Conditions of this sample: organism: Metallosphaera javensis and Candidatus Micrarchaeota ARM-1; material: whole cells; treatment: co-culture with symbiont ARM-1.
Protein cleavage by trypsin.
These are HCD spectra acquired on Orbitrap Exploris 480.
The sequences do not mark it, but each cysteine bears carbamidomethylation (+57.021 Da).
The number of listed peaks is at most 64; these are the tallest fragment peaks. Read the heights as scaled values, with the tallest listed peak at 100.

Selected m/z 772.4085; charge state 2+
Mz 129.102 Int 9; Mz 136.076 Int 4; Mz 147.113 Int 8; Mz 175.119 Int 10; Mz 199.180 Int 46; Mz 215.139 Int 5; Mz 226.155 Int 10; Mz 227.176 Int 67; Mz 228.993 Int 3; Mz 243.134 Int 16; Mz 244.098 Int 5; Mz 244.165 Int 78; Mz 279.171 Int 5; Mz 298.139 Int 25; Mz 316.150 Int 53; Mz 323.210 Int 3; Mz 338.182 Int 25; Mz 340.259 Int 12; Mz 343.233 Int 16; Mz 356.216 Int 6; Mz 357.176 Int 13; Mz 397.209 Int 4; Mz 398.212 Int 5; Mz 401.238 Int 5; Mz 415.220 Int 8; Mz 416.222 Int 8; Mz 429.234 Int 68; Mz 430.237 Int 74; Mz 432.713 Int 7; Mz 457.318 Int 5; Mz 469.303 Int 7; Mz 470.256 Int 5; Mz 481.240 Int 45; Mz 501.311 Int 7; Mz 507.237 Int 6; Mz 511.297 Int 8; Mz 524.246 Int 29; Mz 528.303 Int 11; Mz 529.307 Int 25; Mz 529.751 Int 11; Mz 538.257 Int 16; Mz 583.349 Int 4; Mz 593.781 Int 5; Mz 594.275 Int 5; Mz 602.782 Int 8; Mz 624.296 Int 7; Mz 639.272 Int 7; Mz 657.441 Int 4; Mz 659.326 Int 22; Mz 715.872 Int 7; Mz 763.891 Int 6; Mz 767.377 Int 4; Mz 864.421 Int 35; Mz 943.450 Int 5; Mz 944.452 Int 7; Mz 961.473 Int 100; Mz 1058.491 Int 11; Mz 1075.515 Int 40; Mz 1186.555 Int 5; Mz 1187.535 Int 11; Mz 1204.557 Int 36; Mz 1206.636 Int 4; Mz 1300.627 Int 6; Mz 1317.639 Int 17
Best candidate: LLIENPPKDGEYR (near certain, 99%)
Molecular formula: C69H110N18O22
Bond coverage: 10 of 12
Stretches of unproven order: P7-K8, G10-E11
Peak identities: y1 at 175.119; y2 at 338.182; y4 at 524.246; y5 at 639.272; y7 at 864.421; y7^2 at 432.713; y8 at 961.473; y8^2 at 481.240; y9 at 1075.515; y9^2 at 538.257; y10 at 1204.557; y10^2 at 602.782; y11 at 1317.639; y11^2 at 659.326; y12^2 at 715.872; b2 at 227.176; b3 at 340.259; b4 at 469.303; b5 at 583.349; b11 at 1206.636; y8-NH3 at 944.452; y9-NH3 at 1058.491; y9-NH3^2 at 529.751; y10-H2O at 1186.555; y10-NH3 at 1187.535; y10-H2O^2 at 593.781; y10-NH3^2 at 594.275; y11-NH3 at 1300.627; a2 at 199.180; prec-NH3^2 at 763.891; internal IE-CO at 215.139; internal PK at 226.155; internal IE at 243.134; internal PPK at 323.210; internal LIE at 356.216; internal IEN at 357.176; internal PPKDGE at 624.296; Y immonium at 136.076